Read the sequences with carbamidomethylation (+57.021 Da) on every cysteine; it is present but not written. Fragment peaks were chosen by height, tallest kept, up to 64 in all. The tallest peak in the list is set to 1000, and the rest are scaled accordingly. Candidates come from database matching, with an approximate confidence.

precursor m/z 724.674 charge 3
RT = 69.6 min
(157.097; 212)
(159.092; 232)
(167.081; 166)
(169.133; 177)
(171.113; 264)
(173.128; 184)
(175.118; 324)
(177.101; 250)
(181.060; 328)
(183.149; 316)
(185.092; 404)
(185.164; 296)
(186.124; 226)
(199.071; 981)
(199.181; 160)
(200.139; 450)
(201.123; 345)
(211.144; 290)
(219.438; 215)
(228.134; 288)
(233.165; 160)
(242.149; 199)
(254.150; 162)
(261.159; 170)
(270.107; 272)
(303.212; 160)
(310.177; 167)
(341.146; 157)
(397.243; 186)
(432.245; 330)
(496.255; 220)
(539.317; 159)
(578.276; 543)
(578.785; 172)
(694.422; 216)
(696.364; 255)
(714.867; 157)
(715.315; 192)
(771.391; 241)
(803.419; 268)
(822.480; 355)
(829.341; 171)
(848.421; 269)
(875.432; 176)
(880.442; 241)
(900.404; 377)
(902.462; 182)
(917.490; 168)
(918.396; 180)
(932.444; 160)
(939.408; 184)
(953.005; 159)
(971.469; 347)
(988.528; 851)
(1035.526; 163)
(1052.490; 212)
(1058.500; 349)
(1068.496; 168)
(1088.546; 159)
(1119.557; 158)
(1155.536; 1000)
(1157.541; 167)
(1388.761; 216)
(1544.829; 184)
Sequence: GTLQCEASAVPSAEFQWYK, very likely, 90%
Mods: only the fixed ones
Molecular formula: C97H142N24O31S
Monoisotopic mass: 2170.9994 Da
Share of listed intensity explained: 23%
Protein match: Neurotrimin (NTM, Q9P121)
Protein's organism: Homo sapiens
Residues the ladder does not order: G1-A9, A13-E14, F15-Q16, Y18-K19
Ions assigned: 159.092 = W immonium; 254.150 = b3-H2O; 310.177 = y2; 496.255 = y3; 578.276 = y9(2+); 771.391 = y5; 829.341 = b8-H2O; 900.404 = b9-H2O; 918.396 = b9; 971.469 = y7; 1058.500 = y8; 1155.536 = y9

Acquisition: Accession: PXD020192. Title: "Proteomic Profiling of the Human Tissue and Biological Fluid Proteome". The sample analysed here came from Homo sapiens. Conditions of this sample: material: medulla oblongata; clinical group: normal. The digest was prepared with trypsin. Fragmentation by HCD; spectra measured on Q Exactive HF.